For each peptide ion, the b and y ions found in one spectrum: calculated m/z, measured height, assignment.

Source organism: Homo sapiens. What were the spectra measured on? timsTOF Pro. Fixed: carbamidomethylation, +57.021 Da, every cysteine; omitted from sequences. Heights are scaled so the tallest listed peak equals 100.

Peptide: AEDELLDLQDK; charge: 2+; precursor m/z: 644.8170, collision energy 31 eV
316.114: 100 [b3]
390.198: 39 [y3]
445.157: 52 [b4]
503.282: 42 [y4]
558.241: 30 [b5]
618.309: 55 [y5]
671.325: 53 [b6]
731.393: 20 [y6]
786.352: 36 [b7]
844.477: 28 [y7]
899.436: 12 [b8]
973.520: 11 [y8]
1088.547: 47 [y9]

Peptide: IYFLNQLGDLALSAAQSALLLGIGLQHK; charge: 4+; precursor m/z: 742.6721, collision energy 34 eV
277.155: 34 [b2]
424.223: 29 [b3]
537.307: 35 [b4]
582.336: 50 [y5]
625.385: 50 [y12^2]
651.350: 25 [b5]
724.933: 50 [y14^2]
752.441: 30 [y7]
760.451: 91 [y15^2]
779.409: 39 [b6]
803.967: 100 [y16^2]
860.509: 31 [y17^2]
865.525: 26 [y8]
896.028: 59 [y18^2]
949.514: 36 [b8]
952.570: 42 [y19^2]
1091.693: 33 [y10]
1177.625: 28 [b10]

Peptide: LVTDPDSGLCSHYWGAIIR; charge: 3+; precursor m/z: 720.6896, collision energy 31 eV
213.160: 44 [b2]
314.207: 55 [b3]
401.287: 77 [y3]
429.234: 40 [b4]
526.287: 71 [b5]
716.861: 76 [y12^2]
723.322: 39 [b13^2]
760.377: 43 [y13^2]
866.417: 100 [y15^2]
878.488: 48 [y7]
923.931: 75 [y16^2]
974.455: 46 [y17^2]
1262.610: 39 [y10]

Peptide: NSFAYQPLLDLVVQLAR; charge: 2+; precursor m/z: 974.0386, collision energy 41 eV
359.240: 47 [y3]
420.188: 67 [b4]
487.299: 62 [y4]
583.251: 26 [b5]
586.367: 42 [y5]
711.310: 100 [b6]
798.520: 97 [y7]
808.362: 59 [b7]
913.547: 48 [y8]
1026.631: 91 [y9]
1149.557: 64 [b10]
1236.767: 68 [y11]
1364.826: 40 [y12]

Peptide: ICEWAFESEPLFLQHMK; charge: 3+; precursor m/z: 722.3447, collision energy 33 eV
274.122: 30 [b2]
403.165: 100 [b3]
415.212: 64 [y3]
507.284: 69 [y8^2]
543.271: 29 [y4]
571.805: 48 [y9^2]
589.244: 37 [b4]
615.321: 56 [y10^2]
656.355: 43 [y5]
660.281: 26 [b5]
753.376: 39 [y12^2]
788.895: 31 [y13^2]
803.423: 43 [y6]
881.935: 38 [y14^2]
916.507: 41 [y7]
936.392: 26 [b7]
946.456: 54 [y15^2]
1013.560: 33 [y8]
1023.424: 6 [b8]
1229.635: 24 [y10]

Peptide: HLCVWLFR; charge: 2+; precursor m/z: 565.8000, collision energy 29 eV
251.150: 73 [b2]
322.187: 63 [y2]
435.271: 66 [y3]
510.249: 100 [b4]
696.329: 99 [b5]
809.413: 86 [b6]
956.481: 17 [b7]